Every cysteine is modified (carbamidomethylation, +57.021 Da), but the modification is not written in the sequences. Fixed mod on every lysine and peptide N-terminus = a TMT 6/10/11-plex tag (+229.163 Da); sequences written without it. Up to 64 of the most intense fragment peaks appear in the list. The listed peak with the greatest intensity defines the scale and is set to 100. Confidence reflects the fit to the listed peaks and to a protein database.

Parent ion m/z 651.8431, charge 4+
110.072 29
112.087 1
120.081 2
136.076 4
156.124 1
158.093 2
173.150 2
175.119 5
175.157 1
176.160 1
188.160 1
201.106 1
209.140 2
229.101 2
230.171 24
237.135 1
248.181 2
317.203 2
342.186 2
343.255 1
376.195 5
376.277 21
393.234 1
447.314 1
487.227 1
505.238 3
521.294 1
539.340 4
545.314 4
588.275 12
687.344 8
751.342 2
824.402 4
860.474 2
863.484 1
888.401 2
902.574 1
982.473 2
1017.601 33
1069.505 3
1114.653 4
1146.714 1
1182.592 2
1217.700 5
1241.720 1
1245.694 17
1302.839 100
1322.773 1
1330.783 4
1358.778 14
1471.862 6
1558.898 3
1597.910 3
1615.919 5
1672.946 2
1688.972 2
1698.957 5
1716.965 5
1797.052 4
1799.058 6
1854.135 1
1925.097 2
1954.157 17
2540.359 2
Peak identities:
ion	m/z
y1 +R	175.119
y4 +GSG	376.195
y5 +E	505.238
y7 +VM[+15.9949]	751.342
y8 +H	888.401
b1 +S	317.203
b3 +LD	545.314
b4 +K	902.574
b5 +D	1017.601
b6 +P	1114.653
b7 +M	1245.694
b8 +L	1358.778
b9 +L	1471.862
b10 +S	1558.898
b11 +G	1615.919
b12 +T	1716.965
y1-NH3	158.093
y5-H2O	487.227
y6-CH4SO	588.275
y7-CH4SO	687.344
y8-CH4SO	824.402
y10-CH4SO	982.473
y11-CH4SO	1069.505
y12-CH4SO	1182.592
b11-H2O	1597.910
b12-H2O	1698.957
a7	1217.700
a8	1330.783
a12	1688.972
internal PML	342.186
immonium H	110.072
immonium R-NH3	112.087
tag ion	230.171
Rank 1: SLDKDPMLLSGTHVM[+15.9949]EGSGR
Estimated probability: 99%
Modified residues: oxidation on M15
Molecular formula: C104[13C]8H188N28[15N]2O36S2
Theoretical neutral mass: 2603.3453 Da
Error: -0.8 ppm
Bonds covered: 15 of 19
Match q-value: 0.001
Protein match: Plasma membrane calcium-transporting ATPase 4 (ATP2B4, P23634)
Protein positions: 249-268
Protein's organism: Homo sapiens
Precursor neutral mass: 2603.343 Da
Order not shown by the fragments: L2-D3, V14-M15, G17-G19

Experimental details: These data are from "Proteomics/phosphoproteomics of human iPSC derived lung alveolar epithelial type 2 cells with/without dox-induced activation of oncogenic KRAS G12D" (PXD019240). The sample originates from Homo sapiens. Experimental condition: strain: iPSC line with NKX2-1 GFP and SFTPC tdTomato reporters; material: iPSC-derived alveolar epithelial type 2 cells; genotype: doxycycline-inducible KRAS G12D in AAVS1; extract: whole proteome; tmt mix: doxycycline vs vehicle. Enzymatic digestion was performed using trypsin. Spectrometer: Q Exactive HF-X. The software merged each recognised isotope cluster into one peak at charge 1.